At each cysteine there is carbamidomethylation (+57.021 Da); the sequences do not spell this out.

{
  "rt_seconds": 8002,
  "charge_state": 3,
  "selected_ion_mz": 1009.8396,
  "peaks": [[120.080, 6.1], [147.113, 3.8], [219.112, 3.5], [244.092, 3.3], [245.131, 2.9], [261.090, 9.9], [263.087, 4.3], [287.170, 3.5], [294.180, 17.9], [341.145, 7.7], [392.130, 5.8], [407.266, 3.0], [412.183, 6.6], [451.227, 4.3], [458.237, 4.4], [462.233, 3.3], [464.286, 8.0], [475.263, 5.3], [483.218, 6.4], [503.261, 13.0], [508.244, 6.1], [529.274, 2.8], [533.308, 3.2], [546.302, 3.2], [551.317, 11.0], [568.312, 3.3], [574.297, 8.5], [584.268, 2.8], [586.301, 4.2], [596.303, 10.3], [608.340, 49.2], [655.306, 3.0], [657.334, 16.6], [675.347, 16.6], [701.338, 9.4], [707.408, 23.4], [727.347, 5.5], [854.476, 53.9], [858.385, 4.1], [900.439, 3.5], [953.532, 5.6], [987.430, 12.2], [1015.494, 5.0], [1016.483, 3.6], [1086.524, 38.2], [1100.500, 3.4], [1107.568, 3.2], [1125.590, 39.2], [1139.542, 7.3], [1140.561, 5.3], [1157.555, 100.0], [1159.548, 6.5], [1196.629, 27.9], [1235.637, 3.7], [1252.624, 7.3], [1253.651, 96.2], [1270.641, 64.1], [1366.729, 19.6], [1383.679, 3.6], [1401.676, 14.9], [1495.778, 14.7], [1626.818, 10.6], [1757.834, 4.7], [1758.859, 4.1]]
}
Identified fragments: [(120.080, "immonium F"), (147.113, "y1"), (219.112, "b2"), (244.092, "internal-QD"), (245.131, "internal-LM"), (261.090, "internal-ME"), (263.087, "internal-MM"), (294.180, "y2"), (341.145, "internal-PQD"), (392.130, "internal-MME"), (407.266, "y3"), (412.183, "internal-PQDA"), (464.286, "y4"), (475.263, "a6"), (483.218, "internal-PQDAA"), (503.261, "b6"), (533.308, "y5-H2O"), (546.302, "a7"), (551.317, "y5"), (574.297, "b7"), (596.303, "internal-PQDAAL"), (608.340, "y6"), (657.334, "b8-H2O"), (675.347, "b8"), (707.408, "y7"), (854.476, "y8"), (1086.524, "b12"), (1125.590, "y11"), (1139.542, "b13-H2O"), (1157.555, "b13"), (1196.629, "y12"), (1235.637, "y13-H2O"), (1252.624, "b14-H2O"), (1253.651, "y13"), (1270.641, "b14"), (1366.729, "y14"), (1383.679, "b15-H2O"), (1401.676, "b15"), (1495.778, "y15"), (1626.818, "y16")]
Best candidate: FAAGGVATPQDAALMMELGADGVFVGSGIFK [near certain]
Elemental formula: C136H211N33O41S2
Calculated mass: 3026.4882 Da
Error: +2.9 ppm
Source protein: Pyridoxal 5'-phosphate synthase subunit PdxS (pdxS, P60797)
Protein positions: 211-241
Organism: Staphylococcus aureus
Measured neutral mass: 3026.497 Da
Cleavage: one end was not made by the enzyme
Stretches of unproven order: F1-A2, A3-V6, P9-A12, D21-V23

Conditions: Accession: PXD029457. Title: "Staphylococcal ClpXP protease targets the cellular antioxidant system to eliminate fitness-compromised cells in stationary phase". In terms of species, the sample is from Staphylococcus aureus. Enzyme: trypsin. Which instrument? Orbitrap Fusion Lumos.